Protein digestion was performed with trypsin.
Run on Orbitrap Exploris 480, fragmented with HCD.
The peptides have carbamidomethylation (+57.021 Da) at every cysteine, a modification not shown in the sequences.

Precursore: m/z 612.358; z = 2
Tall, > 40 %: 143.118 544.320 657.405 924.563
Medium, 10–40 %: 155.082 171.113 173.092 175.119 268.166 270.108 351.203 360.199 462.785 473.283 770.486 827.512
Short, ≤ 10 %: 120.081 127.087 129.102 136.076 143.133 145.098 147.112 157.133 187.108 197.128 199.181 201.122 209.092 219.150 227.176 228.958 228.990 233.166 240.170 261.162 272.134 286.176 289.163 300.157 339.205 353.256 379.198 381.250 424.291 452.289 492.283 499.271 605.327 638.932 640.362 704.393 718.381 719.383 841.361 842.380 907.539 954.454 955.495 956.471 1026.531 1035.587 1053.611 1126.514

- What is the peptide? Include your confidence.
  GLEPGLLALANR, probability 0.99

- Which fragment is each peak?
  {"127.09": "int(PG-CO)", "143.12": "a2", "155.08": "int(PG)", "171.11": "b2", "175.12": "y1", "199.18": "int(LL-CO)", "227.18": "int(LL)", "268.17": "int(PGL)", "272.13": "y2-NH3", "289.16": "y2", "300.16": "b3", "360.20": "y3", "379.20": "b4-H2O", "381.25": "int(PGLL)", "452.29": "int(PGLLA)", "462.79": "y9(2+)", "473.28": "y4", "544.32": "y5", "657.41": "y6", "770.49": "y7", "827.51": "y8", "907.54": "y9-NH3", "924.56": "y9", "1035.59": "y10-H2O", "1053.61": "y10"}

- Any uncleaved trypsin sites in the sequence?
  It has none.